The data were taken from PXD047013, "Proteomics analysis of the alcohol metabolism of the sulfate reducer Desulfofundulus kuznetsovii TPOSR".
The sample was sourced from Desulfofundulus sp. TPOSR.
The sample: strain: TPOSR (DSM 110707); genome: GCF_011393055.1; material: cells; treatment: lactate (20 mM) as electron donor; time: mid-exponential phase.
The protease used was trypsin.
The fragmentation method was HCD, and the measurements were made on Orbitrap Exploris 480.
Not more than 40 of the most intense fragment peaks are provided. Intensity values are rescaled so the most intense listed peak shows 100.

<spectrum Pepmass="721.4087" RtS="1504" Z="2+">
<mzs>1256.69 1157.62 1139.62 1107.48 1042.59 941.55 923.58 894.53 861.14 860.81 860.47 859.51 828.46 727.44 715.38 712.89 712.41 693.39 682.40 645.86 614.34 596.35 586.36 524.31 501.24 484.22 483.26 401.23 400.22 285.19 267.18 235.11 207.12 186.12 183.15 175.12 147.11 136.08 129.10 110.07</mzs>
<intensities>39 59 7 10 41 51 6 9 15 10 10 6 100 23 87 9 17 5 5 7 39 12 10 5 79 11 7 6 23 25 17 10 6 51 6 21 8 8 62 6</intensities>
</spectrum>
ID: GKVDTLITIPNDR, 99%
Modifications: none
Calculated mass: 1440.7936 Da
Intensity explained: 68%
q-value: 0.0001
Precursor neutral mass: 1440.803 Da
Order not shown by the fragments: G1-K2, T5-L6, T8-I9, P10-D12
Fragment annotation:
y7: 828.46
y6: 715.38
y4: 501.24
y10: 1157.62
b2: 186.12
y9: 1042.59
y11: 1256.69
b3: 285.19
b7: 727.44
b4: 400.22
y1: 175.12
b3-H2O: 267.18
p-H2O++: 712.41
b6-H2O: 596.35
y4-NH3: 484.22
p-NH3++: 712.89
y10-H2O: 1139.62
b5-H2O: 483.26